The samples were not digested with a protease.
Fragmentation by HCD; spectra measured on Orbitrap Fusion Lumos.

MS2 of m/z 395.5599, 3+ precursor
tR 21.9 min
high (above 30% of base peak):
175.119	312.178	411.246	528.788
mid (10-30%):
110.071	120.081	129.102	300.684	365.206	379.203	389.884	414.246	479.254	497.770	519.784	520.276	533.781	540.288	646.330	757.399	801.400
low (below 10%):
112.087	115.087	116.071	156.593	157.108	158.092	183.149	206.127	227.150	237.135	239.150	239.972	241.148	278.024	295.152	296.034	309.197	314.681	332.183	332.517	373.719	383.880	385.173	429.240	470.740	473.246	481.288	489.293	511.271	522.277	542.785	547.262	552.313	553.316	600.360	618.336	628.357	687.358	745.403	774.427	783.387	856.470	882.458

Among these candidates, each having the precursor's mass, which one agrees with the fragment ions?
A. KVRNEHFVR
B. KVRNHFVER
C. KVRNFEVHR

KVRNFEVHR, labeled C. Totals of matched b and y ions: 5 for A, 5 for B and 11 for C.

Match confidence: 99%
Marked peaks: 528.788 = y8^2+, 175.119 = y1, 411.246 = y3, 312.178 = y2, 110.071 = Imm-H, 389.884 = p-NH3^3+, 479.254 = y7^2+, 520.276 = y8-NH3^2+, 540.288 = y4, 757.399 = b6-NH3, 120.081 = Imm-F, 519.784 = y8-H2O^2+, 801.400 = y6, 379.203 = b6-NH3^2+, 481.288 = b4-NH3, 774.427 = b6, 206.127 = y3^2+, 156.593 = y2^2+, 687.358 = y5, 628.357 = b5-NH3, 158.092 = y1-NH3, 295.152 = y2-NH3, 314.681 = b5-NH3^2+, 157.108 = y1-H2O, 522.277 = y4-H2O, 470.740 = y7-NH3^2+, 856.470 = b7-NH3, 112.087 = Imm-R-NH3, 547.262 = int RNFE, 783.387 = y6-H2O, 237.135 = int VH, 241.148 = b4-NH3^2+